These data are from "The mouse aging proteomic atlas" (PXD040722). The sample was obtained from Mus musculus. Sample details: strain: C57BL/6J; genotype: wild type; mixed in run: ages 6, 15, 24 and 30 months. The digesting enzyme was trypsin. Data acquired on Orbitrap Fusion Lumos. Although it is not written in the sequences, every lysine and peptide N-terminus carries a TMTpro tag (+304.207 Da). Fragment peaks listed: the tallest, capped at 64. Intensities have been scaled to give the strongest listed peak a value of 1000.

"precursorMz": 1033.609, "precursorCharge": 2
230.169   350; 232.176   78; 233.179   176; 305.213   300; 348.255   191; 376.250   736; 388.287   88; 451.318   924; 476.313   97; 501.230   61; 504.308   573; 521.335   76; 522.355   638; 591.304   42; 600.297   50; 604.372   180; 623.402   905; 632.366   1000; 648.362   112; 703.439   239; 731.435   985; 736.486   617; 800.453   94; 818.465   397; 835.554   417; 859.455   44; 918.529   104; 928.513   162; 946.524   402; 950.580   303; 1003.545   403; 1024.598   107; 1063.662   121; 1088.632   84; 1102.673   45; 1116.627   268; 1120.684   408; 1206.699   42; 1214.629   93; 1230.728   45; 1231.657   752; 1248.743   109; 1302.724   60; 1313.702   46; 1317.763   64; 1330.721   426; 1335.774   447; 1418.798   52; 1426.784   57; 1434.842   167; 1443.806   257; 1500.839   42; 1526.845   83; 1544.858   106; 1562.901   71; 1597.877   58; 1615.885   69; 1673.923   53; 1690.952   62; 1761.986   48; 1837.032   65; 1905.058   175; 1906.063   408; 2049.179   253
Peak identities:
y1 +K 451.318
y2 +A 522.355
y3 +T 623.402
y4 +L 736.486
y5 +V 835.554
y6 +D 950.580
y7 +L 1063.662
y8 +G 1120.684
y9 +Q 1248.743
y10 +S 1335.774
y11 +V 1434.842
y12 +Q 1562.901
y13 +Q 1690.952
b1 +A 376.250
b2 +Q 504.308
b3 +Q 632.366
b4 +V 731.435
b5 +S 818.465
b6 +Q 946.524
b7 +G 1003.545
b8 +L 1116.627
b9 +D 1231.657
b10 +V 1330.721
b11 +L 1443.806
b12 +T 1544.858
b13 +A 1615.885
y8-H2O 1102.673
y9-H2O 1230.728
y10-H2O 1317.763
y13-NH3 1673.923
b5-H2O 800.453
b6-H2O 928.513
b9-NH3 1214.629
b10-NH3 1313.702
b11-NH3 1426.784
b12-H2O 1526.845
b13-H2O 1597.877
a1 348.255
a2 476.313
a3 604.372
a4 703.439
a6 918.529
a8 1088.632
a10 1302.724
precursor-H2O++ 1024.598
intact tag 305.213
What it could be:
#1 AQQVSQGLDVLTAK, almost certain, 99%
Modifications: only the fixed ones
Calculated monoisotopic mass: 2065.2028 Da
Backbone bonds with an ion: 13 of 13
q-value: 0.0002
From protein: Vinculin (Vcl, Q64727)
Residues the ladder does not order: none